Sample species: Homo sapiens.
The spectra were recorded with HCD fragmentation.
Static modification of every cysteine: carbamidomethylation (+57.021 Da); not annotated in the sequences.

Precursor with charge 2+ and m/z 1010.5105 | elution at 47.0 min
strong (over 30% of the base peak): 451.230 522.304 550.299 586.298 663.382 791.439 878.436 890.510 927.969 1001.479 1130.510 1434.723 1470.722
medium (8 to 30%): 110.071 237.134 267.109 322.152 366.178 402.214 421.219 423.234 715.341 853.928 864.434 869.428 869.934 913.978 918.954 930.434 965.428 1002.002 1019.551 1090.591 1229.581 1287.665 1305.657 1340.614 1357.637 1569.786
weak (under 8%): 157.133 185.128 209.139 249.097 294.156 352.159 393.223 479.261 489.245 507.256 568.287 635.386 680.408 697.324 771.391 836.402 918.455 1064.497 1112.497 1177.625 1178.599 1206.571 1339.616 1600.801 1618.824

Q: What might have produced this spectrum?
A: AIEHVLQVEASQEPSHVF
Confidence: very high, 99%
Runners-up: n/a

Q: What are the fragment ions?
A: y3 at 402.214; y4 at 489.245; y5 at 586.298; y6 at 715.341; y8 at 930.434; y10 at 1130.510; y11 at 1229.581; y12 at 1357.637; y13 at 1470.722; y14 at 1569.786; y15++ at 853.928; y16++ at 918.455; b2 at 185.128; b4 at 451.230; b5 at 550.299; b6 at 663.382; b7 at 791.439; b8 at 890.510; b9 at 1019.551; b10 at 1090.591; b11 at 1177.625; b13 at 1434.723; b16++ at 878.436; b17++ at 927.969; y5-H2O at 568.287; y6-H2O at 697.324; y10-H2O at 1112.497; y12-H2O at 1339.616; y12-NH3 at 1340.614; b12-H2O at 1287.665; b15-H2O at 1600.801; b16-H2O++ at 869.428; a2 at 157.133; a4 at 423.234; a5 at 522.304; a6 at 635.386; prec-NH3++ at 1002.002; int(HV-CO) at 209.139; int(HV) at 237.134; int(EH-H2O) at 249.097; int(EH) at 267.109; int(PSH) at 322.152; int(EHV) at 366.178; int(PSHV) at 421.219; int(IEHV) at 479.261; imm H at 110.071; b16-H2O++ iso1 at 869.934; y16++ iso1 at 918.954

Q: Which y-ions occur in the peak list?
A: y3, y4, y5, y6, y8, y10, y11, y12, y13, y14, y15 and y16.

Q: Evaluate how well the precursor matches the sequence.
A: The calculated m/z equals 1010.5104; accordingly, the error equals +0.1 ppm.

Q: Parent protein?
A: Serine hydrolase-like protein (SERHL, Q9NQF3), residues 153 to 170 (not unique: other genes encoding it, 1).

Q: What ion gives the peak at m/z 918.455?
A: m/z 918.455 = y16++; the last 16 residues (EHVLQVEASQEPSHVF), charge 2+.